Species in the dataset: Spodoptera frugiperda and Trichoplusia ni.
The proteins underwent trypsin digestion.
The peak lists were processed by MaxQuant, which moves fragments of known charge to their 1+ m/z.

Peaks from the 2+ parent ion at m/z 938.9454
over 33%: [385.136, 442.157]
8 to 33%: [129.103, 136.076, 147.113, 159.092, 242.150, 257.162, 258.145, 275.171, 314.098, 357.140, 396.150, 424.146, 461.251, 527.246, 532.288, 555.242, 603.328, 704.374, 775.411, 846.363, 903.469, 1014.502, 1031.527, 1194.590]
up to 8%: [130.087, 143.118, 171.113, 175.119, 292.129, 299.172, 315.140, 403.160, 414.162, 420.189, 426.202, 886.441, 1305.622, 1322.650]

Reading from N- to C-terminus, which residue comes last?
Lysine (K)

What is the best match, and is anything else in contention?
[-17.0265]-QSDAGLQYQQATAAWQK - 0.99

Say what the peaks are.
[(147.113, "y1"), (275.171, "y2"), (461.251, "y3"), (532.288, "y4"), (603.328, "y5"), (704.374, "y6"), (775.411, "y7"), (903.469, "y8"), (1031.527, "y9"), (1194.590, "y10"), (1322.650, "y11"), (314.098, "b3"), (385.136, "b4"), (442.157, "b5"), (555.242, "b6"), (846.363, "b8"), (129.103, "y1-H2O"), (130.087, "y1-NH3"), (257.162, "y2-H2O"), (258.145, "y2-NH3"), (886.441, "y8-NH3"), (1014.502, "y9-NH3"), (1305.622, "y11-NH3"), (424.146, "b5-H2O"), (357.140, "a4"), (414.162, "a5"), (527.246, "a6"), (143.118, "GL-CO internal"), (171.113, "GL internal"), (242.150, "LQ internal"), (292.129, "QY internal"), (299.172, "GLQ internal"), (420.189, "QYQ internal"), (136.076, "Imm-Y"), (159.092, "Imm-W")]

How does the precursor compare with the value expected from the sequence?
The calculated value is m/z 938.9448, and the resulting error is +0.6 ppm.

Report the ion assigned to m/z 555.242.
m/z 555.242 corresponds to b6, i.e. the first 6 residues (QSDAGL), charge 1+.

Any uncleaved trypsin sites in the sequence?
No site was missed.

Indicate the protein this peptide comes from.
Ribosomal RNA processing protein 1 homolog (LOC118280396, A0A9R0E2L4, Spodoptera frugiperda), residues 277 to 293 (not unique: other genes encoding it, 1).